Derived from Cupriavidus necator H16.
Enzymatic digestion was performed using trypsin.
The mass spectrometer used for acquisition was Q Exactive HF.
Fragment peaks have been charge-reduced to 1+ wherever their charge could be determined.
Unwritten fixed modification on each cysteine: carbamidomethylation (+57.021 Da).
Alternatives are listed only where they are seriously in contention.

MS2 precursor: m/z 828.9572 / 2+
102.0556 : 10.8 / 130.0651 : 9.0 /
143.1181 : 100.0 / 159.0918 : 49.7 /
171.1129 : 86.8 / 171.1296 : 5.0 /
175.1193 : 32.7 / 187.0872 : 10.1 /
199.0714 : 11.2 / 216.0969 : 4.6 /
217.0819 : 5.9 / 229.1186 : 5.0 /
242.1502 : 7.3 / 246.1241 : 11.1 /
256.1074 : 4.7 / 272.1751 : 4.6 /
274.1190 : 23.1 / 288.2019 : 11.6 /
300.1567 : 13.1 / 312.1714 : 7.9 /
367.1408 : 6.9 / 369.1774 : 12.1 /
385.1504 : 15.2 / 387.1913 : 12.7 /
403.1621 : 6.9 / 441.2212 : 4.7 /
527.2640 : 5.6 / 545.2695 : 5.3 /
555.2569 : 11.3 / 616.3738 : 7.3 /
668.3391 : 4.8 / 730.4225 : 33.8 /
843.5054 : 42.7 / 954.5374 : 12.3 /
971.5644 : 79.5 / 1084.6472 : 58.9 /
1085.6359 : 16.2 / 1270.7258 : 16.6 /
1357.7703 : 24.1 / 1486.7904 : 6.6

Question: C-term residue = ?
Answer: Residue: arginine (R).

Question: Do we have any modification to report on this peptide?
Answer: Nope.

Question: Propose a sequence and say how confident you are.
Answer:
1. AVESWLQLNTNLLR (confidence 99%)

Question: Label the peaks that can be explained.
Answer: 175.1193 = y1, 288.2019 = y2, 616.3738 = y5, 730.4225 = y6, 843.5054 = y7, 971.5644 = y8, 1084.6472 = y9, 1270.7258 = y10, 1357.7703 = y11, 1486.7904 = y12, 171.1129 = b2, 300.1567 = b3, 387.1913 = b4, 954.5374 = y8-NH3, 369.1774 = b4-H2O, 555.2569 = b5-H2O, 668.3391 = b6-H2O, 143.1181 = a2, 199.0714 = internal ES-H2O, 216.0969 = internal NT, 217.0819 = internal ES, 229.1186 = internal VE, 242.1502 = internal LQ, 246.1241 = internal SW-CO, 256.1074 = internal SW-H2O, 274.1190 = internal SW, 385.1504 = internal ESW-H2O, 403.1621 = internal ESW, 102.0556 = imm(E), 159.0918 = imm(W)

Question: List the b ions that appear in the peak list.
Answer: b2, b3 and b4.

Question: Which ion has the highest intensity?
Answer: For m/z 143.1181, the assignment is a2: the first 2 residues (AV), charge 1+, minus CO.

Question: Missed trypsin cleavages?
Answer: Missed cleavages: none.